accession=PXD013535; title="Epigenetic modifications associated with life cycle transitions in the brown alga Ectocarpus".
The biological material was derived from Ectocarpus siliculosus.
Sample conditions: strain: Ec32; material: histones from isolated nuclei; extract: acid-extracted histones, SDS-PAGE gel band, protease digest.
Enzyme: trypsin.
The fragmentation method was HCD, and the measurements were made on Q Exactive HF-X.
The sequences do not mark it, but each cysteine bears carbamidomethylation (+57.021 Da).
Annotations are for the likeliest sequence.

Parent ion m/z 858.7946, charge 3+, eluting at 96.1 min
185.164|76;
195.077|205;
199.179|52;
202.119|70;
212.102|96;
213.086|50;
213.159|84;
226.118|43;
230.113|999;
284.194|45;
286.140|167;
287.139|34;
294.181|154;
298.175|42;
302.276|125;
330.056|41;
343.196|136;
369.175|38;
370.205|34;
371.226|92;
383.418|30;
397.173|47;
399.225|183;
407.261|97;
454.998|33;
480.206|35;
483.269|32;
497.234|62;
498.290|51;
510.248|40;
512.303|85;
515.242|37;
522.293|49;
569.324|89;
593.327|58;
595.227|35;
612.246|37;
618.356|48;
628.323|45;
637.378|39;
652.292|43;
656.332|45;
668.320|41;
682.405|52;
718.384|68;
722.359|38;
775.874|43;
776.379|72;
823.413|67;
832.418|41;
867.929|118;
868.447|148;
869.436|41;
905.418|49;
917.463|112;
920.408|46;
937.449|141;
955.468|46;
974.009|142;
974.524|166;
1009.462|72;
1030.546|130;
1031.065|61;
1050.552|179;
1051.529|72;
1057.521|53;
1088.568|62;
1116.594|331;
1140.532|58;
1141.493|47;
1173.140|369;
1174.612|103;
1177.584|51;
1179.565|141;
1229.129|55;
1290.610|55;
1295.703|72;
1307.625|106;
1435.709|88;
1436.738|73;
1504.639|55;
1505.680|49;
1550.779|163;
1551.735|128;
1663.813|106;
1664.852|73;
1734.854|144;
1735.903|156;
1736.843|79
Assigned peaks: {"internal-IV-CO": 185.164, "a2+": 202.119, "b2-H2O+": 212.102, "b2-NH3+": 213.086, "internal-IV": 213.159, "b2+": 230.113, "internal-IVA": 284.194, "internal-LGD": 286.140, "y2+": 294.181, "b3+": 343.196, "internal-LGDI": 399.225, "y3+": 407.261, "b5-H2O+": 497.234, "b5+": 515.242, "y4+": 522.293, "y5+": 593.327, "b6+": 628.323, "y12++": 718.384, "y6+": 722.359, "y13++": 775.874, "y13++ 13C": 776.379, "y7+": 823.413, "y14++": 832.418, "y15++": 867.929, "y16++": 917.463, "y8+": 937.449, "y17++": 974.009, "y18++": 1030.546, "y9+": 1050.552, "y20++": 1116.594, "y21++": 1173.140, "y10+": 1179.565, "y11-NH3+": 1290.610, "y11+": 1307.625, "y12+": 1435.709, "y13+": 1550.779, "y14+": 1663.813, "y15+": 1734.854}
Suggested sequence: TQLGDIIVAIDKQEINTEADLFK (99%)
PTMs: none
Chemical formula: C114H188N28O39
Calculated mass: 2573.3588 Da
Explained intensity: 61%
Bond coverage: 19 of 22
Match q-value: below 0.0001
Source protein: Serine type protease, similar to Protease Do-like 1, chloroplast (Esi_0142_0050, D7FK95)
Position in protein: 330-352
Taxon: Ectocarpus siliculosus